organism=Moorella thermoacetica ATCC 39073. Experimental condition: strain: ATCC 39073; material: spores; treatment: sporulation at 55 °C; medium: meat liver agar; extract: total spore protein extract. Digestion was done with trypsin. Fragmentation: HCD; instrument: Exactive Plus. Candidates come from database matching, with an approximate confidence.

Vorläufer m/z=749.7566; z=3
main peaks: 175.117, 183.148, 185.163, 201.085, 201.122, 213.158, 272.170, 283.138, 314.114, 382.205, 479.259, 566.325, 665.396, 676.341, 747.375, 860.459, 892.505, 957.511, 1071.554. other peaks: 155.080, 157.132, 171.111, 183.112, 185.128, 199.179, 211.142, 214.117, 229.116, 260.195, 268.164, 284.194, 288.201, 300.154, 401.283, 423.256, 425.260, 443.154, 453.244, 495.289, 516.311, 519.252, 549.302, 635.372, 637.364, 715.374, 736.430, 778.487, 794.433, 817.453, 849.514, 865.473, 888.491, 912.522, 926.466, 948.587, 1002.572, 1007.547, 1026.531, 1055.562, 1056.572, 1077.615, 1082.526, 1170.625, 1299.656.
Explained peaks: 957.511 is y8, 747.375 is y6, 1071.554 is y9, 213.158 is b2, 185.163 is a2, 479.259 is y8(2+), 566.325 is b6, 175.117 is y1, 676.341 is y5, 665.396 is b7, 283.138 is int(PGQ), 860.459 is y7, 201.122 is int(VE-CO), 183.148 is int(PL-CO), 382.205 is int(PGQV), 284.194 is b3, 229.116 is int(VE), 849.514 is b9, 495.289 is int(PGQVL), 401.283 is y3, 1077.615 is b11, 155.080 is int(PG), 211.142 is int(PL), 1170.625 is y10, 185.128 is int(LA), 300.154 is int(AVE), 157.132 is int(LA-CO), 268.164 is int(VAP), 948.587 is b10, 1299.656 is y11, 549.302 is b6-NH3, 171.111 is int(VA), 214.117 is int(VN), 288.201 is y2, 516.311 is y4
Top candidate: LVAPGQVLAVEVNPLAC[Carbamidomethyl]DLIR (confidence 0.99)
Mods: carbamidomethylation on C17
Theoretical neutral mass: 2246.2457 Da
Explained intensity: 69%
Bond coverage: 16 of 20
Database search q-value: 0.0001
Precursor neutral mass: 2246.248 Da